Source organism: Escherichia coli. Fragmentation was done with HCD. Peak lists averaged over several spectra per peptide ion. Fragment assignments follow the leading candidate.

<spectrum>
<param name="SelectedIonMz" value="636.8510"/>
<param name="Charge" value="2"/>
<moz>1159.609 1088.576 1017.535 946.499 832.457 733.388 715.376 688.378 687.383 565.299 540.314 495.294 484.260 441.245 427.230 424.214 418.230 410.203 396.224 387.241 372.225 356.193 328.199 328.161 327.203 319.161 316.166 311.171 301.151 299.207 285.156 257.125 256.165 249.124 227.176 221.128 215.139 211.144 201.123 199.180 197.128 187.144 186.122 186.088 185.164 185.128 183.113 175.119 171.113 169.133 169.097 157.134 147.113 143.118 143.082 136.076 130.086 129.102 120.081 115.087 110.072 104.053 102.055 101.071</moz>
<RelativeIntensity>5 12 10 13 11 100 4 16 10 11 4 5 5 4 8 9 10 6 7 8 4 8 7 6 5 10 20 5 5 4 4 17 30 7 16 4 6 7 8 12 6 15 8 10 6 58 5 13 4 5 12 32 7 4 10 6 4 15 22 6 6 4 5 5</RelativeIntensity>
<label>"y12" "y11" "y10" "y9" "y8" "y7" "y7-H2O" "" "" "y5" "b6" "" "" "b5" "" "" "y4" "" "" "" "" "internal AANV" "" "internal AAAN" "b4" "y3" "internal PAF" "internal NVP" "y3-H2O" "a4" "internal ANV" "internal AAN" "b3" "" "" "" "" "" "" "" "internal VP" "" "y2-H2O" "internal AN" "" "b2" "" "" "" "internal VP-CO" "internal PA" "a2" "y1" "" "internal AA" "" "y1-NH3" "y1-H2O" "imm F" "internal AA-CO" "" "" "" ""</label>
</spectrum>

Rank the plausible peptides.
* IAAANVPAFVS(+27.99)GK, probability 0.99

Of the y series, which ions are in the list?
y1, y3, y4, y5, y7, y8, y9, y10, y11 and y12.

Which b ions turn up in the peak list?
b2, b3, b4, b5 and b6.

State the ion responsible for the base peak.
m/z 733.388 is y7: the last 7 residues (PAFVSGK), charge 1+.

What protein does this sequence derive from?
DNA-binding protein HU-alpha (hupA, P0ACF0), residues 71 to 83.